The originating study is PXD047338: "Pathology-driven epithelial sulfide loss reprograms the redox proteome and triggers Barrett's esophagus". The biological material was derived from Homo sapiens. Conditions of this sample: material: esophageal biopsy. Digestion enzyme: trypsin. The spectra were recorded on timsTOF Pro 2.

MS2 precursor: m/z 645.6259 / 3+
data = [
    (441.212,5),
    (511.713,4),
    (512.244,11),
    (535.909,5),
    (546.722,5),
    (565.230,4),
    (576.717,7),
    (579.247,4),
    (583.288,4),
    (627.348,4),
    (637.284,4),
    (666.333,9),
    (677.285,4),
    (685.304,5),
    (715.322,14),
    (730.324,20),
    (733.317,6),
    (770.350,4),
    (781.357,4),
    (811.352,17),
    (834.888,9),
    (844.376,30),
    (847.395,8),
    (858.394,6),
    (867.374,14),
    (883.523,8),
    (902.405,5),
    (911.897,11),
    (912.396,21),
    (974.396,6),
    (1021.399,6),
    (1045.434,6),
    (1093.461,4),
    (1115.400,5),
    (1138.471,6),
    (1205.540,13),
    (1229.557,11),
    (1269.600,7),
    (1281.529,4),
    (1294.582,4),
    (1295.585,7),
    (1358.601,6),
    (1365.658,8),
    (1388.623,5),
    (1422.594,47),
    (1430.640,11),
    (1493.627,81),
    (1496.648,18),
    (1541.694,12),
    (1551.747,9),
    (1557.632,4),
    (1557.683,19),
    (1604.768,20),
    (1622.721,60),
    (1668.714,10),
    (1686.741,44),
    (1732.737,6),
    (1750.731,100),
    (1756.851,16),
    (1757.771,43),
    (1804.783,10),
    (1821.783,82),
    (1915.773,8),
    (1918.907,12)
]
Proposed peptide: LAEQAERYEDM[Oxidation]AAFM[Oxidation]K (confident, 99%)
Modifications: oxidation on M11 and oxidation on M15
Elemental formula: C82H127N21O29S2
Theoretical neutral mass: 1933.8550 Da
Error: +0.4 ppm
Bond coverage: 10 of 15
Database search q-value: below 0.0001
Taxon: Homo sapiens
Neutral mass: 1933.856 Da
Marked peaks: 441.212 -> y(3), 512.244 -> y(4), 583.288 -> y(5), 730.324 -> y(6), 974.396 -> y(8), 1422.594 -> y(11), 1493.627 -> y(12), 811.352 -> y(13)(2+), 1750.731 -> y(14), 1821.783 -> y(15), 1205.540 -> b(10), 1229.557 -> y(10)-CH4SO, 1358.601 -> y(11)-CH4SO, 1557.683 -> y(13)-CH4SO, 1686.741 -> y(14)-CH4SO, 1732.737 -> y(14)-H2O, 867.374 -> y(14)-NH3(2+), 1757.771 -> y(15)-CH4SO, 1804.783 -> y(15)-NH3, 1430.640 -> b(13)-CH4SO